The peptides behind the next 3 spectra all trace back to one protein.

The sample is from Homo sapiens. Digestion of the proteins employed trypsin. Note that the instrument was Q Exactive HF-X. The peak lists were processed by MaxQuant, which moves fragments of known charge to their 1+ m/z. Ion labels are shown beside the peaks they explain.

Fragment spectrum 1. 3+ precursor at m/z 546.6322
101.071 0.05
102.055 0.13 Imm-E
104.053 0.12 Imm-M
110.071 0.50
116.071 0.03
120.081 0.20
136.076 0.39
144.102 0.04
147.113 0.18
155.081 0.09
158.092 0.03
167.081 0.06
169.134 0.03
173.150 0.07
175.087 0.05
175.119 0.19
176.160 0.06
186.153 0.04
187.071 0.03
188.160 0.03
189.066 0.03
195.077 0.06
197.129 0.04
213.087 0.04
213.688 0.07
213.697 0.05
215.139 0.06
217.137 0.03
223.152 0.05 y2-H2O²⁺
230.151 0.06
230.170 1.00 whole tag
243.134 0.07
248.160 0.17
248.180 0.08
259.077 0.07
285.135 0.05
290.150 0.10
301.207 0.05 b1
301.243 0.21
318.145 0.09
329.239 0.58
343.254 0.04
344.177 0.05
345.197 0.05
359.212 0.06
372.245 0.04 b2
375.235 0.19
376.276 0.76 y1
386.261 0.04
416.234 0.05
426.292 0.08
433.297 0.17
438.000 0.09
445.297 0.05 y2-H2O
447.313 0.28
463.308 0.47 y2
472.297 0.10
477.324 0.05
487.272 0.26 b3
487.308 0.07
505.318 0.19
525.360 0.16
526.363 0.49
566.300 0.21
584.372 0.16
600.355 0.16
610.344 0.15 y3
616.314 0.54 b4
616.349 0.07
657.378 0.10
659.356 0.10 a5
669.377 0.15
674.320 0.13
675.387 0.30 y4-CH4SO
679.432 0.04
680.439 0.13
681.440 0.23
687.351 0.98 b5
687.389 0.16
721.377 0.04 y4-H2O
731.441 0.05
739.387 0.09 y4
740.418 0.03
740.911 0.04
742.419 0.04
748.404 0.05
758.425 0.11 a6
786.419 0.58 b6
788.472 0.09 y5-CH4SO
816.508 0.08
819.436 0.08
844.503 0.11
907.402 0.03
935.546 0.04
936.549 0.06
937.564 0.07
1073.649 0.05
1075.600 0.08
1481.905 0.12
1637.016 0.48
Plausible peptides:
#1 [+229.1629]-AADEAVIEM[+15.9949]SK[+229.1629]: 99%

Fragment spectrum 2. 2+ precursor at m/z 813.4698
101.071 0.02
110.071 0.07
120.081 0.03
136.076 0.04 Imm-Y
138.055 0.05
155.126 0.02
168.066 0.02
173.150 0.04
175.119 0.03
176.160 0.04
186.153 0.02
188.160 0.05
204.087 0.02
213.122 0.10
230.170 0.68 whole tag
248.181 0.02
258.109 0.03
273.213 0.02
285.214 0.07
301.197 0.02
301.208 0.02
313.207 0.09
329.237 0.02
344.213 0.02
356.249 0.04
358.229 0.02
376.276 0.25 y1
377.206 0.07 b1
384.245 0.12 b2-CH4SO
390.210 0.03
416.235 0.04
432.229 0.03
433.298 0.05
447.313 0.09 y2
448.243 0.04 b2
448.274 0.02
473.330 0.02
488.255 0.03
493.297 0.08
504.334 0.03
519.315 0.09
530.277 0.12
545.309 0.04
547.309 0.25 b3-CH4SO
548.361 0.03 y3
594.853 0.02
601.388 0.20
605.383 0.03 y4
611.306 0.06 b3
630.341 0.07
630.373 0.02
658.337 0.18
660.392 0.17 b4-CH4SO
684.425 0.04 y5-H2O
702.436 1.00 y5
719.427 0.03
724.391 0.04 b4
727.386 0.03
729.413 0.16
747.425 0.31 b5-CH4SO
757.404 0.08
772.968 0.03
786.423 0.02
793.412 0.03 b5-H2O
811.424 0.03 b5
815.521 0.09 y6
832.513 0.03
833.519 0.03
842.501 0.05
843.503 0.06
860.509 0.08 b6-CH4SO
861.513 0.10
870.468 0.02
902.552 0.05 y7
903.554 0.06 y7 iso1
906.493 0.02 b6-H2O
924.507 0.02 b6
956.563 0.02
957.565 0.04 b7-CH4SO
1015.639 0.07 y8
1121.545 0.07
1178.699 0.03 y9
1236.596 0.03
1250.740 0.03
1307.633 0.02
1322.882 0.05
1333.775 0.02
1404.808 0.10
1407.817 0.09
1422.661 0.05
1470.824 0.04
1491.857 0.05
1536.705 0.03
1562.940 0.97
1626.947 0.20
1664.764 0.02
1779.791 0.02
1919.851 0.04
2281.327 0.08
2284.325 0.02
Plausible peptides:
#1 [+229.1629]-M[+15.9949]AYLSIPGTAK[+229.1629]: 99%

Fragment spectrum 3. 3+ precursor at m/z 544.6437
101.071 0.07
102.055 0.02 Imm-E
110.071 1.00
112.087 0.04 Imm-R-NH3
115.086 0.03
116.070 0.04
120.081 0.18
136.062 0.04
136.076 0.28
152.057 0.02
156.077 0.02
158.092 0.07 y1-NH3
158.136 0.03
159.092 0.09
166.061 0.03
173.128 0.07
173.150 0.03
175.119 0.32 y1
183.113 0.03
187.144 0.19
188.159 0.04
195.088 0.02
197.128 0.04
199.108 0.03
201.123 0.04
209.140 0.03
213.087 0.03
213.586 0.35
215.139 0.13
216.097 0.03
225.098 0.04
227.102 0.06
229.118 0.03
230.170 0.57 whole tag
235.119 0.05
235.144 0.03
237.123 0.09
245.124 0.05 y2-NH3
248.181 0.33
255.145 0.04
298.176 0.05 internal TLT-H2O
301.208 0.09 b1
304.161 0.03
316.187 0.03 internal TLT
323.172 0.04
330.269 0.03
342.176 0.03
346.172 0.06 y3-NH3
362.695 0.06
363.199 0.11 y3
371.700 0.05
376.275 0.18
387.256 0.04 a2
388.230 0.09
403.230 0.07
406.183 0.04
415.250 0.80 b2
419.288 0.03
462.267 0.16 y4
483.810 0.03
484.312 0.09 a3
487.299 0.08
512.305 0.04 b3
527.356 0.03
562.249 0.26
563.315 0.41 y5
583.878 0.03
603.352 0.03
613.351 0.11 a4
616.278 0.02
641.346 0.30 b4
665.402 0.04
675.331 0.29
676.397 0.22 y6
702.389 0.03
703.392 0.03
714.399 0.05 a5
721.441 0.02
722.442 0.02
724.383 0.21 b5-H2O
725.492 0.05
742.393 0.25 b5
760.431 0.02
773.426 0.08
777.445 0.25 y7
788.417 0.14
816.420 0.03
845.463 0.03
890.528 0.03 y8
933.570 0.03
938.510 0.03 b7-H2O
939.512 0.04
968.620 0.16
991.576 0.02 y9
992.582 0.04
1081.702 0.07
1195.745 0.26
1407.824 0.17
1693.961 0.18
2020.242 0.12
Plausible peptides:
#1 [+229.1629]-ANPETLTITVTSR: 99%

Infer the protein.
Calcium-activated chloride channel regulator 4 (CLCA4, Q14CN2).

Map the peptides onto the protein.
AADEAVIEMSK (441-451), MAYLSIPGTAK (551-561), ANPETLTITVTSR (573-585).

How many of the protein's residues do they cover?
Of 919 residues, they cover 35 (4%).